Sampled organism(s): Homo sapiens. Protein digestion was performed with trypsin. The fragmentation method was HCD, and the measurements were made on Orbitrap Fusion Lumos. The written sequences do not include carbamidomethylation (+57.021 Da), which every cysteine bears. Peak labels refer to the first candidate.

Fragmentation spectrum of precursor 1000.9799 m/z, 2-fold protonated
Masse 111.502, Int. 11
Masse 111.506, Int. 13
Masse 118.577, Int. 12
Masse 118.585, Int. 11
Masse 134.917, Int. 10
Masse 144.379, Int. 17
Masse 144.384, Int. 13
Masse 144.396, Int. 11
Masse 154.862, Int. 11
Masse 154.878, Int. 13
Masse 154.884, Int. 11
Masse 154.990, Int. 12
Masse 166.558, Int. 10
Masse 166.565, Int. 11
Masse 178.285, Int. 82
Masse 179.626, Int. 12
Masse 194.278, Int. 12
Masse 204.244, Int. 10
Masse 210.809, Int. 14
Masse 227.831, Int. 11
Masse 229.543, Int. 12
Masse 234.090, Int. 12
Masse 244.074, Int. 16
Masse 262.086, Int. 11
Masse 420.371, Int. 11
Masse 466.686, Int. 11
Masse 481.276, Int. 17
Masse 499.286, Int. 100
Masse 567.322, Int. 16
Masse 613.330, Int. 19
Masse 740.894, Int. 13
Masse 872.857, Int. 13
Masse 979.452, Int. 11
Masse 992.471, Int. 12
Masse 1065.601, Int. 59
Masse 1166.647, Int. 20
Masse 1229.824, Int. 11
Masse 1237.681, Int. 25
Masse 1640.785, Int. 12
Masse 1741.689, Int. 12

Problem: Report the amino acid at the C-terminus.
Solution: Lysine [K].

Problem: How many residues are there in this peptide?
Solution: Its length is 17 residues.

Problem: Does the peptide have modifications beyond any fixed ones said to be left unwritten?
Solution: Yes, as follows: a diglycine remnant of ubiquitin on K11.

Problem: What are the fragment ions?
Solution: 499.286: y5, 613.330: y6, 1065.601: y9, 1166.647: y10, 1237.681: y11, 740.894: y13²⁺, 1640.785: y14, 262.086: b2, 481.276: y5-H2O, 244.074: b2-H2O, 234.090: a2, 992.471: p-NH3²⁺, 567.322: int PIK(gg)N

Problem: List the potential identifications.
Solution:
1. CTVCNEATPIK(gg)NPPTGK	99%

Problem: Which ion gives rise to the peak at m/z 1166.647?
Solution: Peak at m/z 1166.647, assigned y10: the last 10 residues (TPIKNPPTGK), charge 1+.

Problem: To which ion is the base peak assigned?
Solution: The ion observed at m/z 499.286 is y5. It represents the last 5 residues (PPTGK), charge 1+.

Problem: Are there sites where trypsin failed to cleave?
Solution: No.